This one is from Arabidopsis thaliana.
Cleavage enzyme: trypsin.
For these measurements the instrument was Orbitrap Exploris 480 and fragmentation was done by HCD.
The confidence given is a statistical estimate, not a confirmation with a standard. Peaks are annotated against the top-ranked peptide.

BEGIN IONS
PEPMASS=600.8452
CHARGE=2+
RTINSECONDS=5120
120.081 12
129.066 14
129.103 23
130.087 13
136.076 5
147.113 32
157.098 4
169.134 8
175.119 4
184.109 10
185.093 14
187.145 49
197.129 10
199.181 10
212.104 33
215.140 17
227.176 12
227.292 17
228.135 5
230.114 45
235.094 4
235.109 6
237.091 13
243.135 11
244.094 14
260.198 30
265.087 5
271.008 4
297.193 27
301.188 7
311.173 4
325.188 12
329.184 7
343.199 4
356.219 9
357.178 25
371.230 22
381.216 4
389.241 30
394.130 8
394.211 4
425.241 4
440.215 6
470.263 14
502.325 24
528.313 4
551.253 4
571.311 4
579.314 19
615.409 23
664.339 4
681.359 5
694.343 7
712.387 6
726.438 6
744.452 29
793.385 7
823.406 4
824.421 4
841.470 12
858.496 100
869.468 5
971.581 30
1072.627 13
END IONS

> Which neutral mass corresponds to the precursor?
It comes to 1199.676 Da, via (m/z − 1.00728) × 2.

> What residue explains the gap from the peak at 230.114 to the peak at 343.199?
The gap equals 113.085 and corresponds to leucine or isoleucine (L/I), which has a residue mass of 113.084.

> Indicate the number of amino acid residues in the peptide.
The peptide has 11 residues.

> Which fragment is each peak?
y1 at 147.113, y2 at 260.198, y3 at 389.241, y4 at 502.325, y5 at 615.409, y6 at 744.452, y7 at 858.496, y8 at 971.581, y9 at 1072.627, b2 at 129.066, b3 at 230.114, b4 at 343.199, y1-18 at 129.103, y1-17 at 130.087, y3-18 at 371.230, y6-18 at 726.438, y7-17 at 841.470, b3-18 at 212.104, b4-18 at 325.188, b5-17 at 440.215, b7-18 at 681.359, internal TL-28 at 187.145, internal TL-18 at 197.129, internal LI-28 at 199.181, internal TL at 215.140, internal LI at 227.176, internal LN at 228.135, internal EL at 243.135, internal NE at 244.094, internal TLN-18 at 311.173, internal TLN at 329.184, internal ELI at 356.219, internal LNE at 357.178, internal LNEL at 470.263

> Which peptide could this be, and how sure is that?
GATLNELIELK
Probability correct: 99%

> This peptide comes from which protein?
Ribosome biogenesis protein BRX1 homolog 1 (BRIX1-1, Q9LE16), residues 94 to 104; the same sequence is also encoded elsewhere (other genes: 2).

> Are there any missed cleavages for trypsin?
It has none.

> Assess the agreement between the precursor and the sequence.
The expected m/z is 600.8454, making the error -0.3 ppm.